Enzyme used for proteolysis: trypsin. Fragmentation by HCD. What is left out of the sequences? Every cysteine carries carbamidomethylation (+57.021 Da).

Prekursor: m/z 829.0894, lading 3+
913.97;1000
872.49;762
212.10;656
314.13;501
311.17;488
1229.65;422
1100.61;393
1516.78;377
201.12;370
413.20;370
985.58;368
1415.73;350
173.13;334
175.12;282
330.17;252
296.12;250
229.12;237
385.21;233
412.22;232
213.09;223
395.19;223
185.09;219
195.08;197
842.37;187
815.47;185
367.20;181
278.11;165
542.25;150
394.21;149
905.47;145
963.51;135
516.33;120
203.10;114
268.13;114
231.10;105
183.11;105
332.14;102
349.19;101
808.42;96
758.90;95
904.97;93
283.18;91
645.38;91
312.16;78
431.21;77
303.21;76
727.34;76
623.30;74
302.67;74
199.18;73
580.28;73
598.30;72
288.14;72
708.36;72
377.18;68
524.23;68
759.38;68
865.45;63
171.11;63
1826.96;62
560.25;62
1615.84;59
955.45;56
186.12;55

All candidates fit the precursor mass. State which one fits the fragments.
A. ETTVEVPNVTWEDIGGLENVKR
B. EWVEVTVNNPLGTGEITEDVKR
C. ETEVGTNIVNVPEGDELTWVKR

Answer: A, ETTVEVPNVTWEDIGGLENVKR.

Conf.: 99%
Annotation: 913.97: y16++, 872.49: y8, 212.10: PN internal, 314.13: b3-H2O, 311.17: VPN internal, 1229.65: y11, 1100.61: y10, 1516.78: y13, 201.12: TV internal, 413.20: b4-H2O, 985.58: y9, 1415.73: y12, 173.13: TV-CO internal, 175.12: y1, 330.17: TVE internal, 229.12: VE internal, 412.22: PNVT internal, 213.09: b2-H2O, 815.47: y7, 542.25: b5-H2O, 905.47: y16-NH3++, 963.51: y17++, 516.33: y4, 203.10: a2, 231.10: b2, 183.11: TV-H2O internal, 332.14: b3, 808.42: y14++, 758.90: y13++, 904.97: y16-H2O++, 312.16: TVE-H2O internal, 431.21: b4, 303.21: y2, 727.34: PNVTWE internal, 598.30: PNVTW internal, 288.14: TW internal, 708.36: y12++, 865.45: y15++, 171.11: IG internal, 560.25: b5, 1615.84: y14